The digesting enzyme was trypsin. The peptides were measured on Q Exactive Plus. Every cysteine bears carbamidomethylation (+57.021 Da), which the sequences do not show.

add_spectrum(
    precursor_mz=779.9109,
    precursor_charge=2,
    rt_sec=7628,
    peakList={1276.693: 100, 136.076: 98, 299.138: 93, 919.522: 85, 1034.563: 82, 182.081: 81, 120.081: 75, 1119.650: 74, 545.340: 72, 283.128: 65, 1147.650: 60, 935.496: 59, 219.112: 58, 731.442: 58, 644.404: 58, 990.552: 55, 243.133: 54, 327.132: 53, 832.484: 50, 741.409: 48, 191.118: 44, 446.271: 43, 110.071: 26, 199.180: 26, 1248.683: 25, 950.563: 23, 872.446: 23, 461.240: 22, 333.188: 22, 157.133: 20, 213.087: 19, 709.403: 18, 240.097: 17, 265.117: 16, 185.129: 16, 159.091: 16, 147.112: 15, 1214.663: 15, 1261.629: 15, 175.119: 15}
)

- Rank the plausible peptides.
  YYILRPEVIETY
Confidence: very strong, 99%

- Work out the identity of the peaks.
  136.076 [immonium Y], 182.081 [y1], 243.133 [internal-IE], 265.117 [y2-H2O], 283.128 [y2], 299.138 [a2], 327.132 [b2], 709.403 [b5], 935.496 [b7], 1034.563 [b8], 1119.650 [a9], 1147.650 [b9], 1276.693 [b10]

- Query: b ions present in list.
  b2, b5, b7, b8, b9 and b10.

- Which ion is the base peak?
  Ion: b10. m/z: 1276.693. Corresponds to the first 10 residues (YYILRPEVIE), charge 1+.